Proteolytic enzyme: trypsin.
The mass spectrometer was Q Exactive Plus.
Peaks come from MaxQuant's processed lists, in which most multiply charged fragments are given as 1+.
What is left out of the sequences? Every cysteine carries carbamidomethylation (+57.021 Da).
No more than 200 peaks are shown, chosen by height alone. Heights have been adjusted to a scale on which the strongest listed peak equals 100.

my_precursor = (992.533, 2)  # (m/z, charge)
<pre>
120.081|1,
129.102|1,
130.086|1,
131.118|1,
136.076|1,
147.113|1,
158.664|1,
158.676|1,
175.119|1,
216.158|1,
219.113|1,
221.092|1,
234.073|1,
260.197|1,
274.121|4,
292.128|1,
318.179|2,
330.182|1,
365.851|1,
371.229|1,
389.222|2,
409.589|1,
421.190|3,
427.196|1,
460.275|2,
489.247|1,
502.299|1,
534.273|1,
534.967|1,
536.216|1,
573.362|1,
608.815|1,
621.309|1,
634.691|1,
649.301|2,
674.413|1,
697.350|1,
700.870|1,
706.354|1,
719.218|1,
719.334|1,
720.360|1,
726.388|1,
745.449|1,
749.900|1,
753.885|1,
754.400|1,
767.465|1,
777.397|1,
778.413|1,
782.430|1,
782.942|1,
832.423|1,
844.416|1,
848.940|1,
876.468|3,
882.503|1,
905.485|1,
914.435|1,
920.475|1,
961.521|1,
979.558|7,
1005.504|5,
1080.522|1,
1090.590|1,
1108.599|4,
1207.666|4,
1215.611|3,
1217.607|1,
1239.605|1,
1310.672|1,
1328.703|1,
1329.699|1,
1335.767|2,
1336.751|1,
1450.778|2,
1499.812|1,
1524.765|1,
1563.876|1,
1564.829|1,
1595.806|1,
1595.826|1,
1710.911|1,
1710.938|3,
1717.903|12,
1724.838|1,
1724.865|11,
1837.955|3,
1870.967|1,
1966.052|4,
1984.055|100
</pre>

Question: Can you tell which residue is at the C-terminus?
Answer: The residue is lysine (K).

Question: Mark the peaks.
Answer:
y1: 147.113
y2: 260.197
y4: 460.275
y5: 573.362
y6: 674.413
y7: 745.449
y8: 882.503
y9: 979.558
y10: 1108.599
y11: 1207.666
y12: 1335.767
y13: 1450.778
y14: 1563.876
y15: 1710.938
y16: 1870.967
b2: 274.121
b3: 421.190
b4: 534.273
b5: 649.301
b6: 777.397
b7: 876.468
b8: 1005.504
b12 2+: 706.354
b14: 1595.826
b15: 1724.865
b16: 1837.955
y1-H2O: 129.102
y1-NH3: 130.086
y3-H2O: 371.229
y10-H2O: 1090.590
b12-H2O 2+: 697.350
b13-H2O 2+: 753.885
a5: 621.309
p: 1984.055
int CFLD: 536.216
imm. F: 120.081

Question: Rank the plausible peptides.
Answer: LCFLDKVEPHATIAEIK (99%)